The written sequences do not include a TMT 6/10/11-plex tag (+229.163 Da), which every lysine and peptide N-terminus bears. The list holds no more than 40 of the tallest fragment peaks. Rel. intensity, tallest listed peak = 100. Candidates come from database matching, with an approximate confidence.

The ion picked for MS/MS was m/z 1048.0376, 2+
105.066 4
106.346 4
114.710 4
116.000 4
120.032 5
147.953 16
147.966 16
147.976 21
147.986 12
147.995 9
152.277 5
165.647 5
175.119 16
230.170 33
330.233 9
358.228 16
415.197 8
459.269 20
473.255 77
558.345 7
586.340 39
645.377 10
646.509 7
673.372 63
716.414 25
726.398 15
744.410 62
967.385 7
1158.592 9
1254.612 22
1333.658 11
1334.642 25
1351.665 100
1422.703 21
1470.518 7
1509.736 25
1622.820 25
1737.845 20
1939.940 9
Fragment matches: y1 175.119; intact tag 230.170; a1 330.233; b1 358.228; internal-PPGY 415.197; y4 459.269; b2 473.255; a3 558.345; b3 586.340; a4 645.377; b4 673.372; a5 716.414; b5-H2O 726.398; b5 744.410; b9 1158.592; y11 1254.612; y12-H2O 1333.658; y12-NH3 1334.642; y12 1351.665; y13 1422.703; y14 1509.736; y15 1622.820; y16 1737.845
Interpretation: QDLSAPPGYTFTENVAR
How sure: confident
PTMs: only the fixed ones
Molecular formula: C90[13C]4H144N23[15N]O30
Calculated monoisotopic mass: 2094.0585 Da
Precursor mass error: +1.0 ppm
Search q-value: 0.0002
Observed mass: 2094.061 Da

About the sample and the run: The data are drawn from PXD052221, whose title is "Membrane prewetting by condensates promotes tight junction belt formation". The sample is from Canis lupus familiaris. The sample: strain: MDCK-II. The protein sample was treated with trypsin for digestion. Spectra from Orbitrap Fusion Lumos.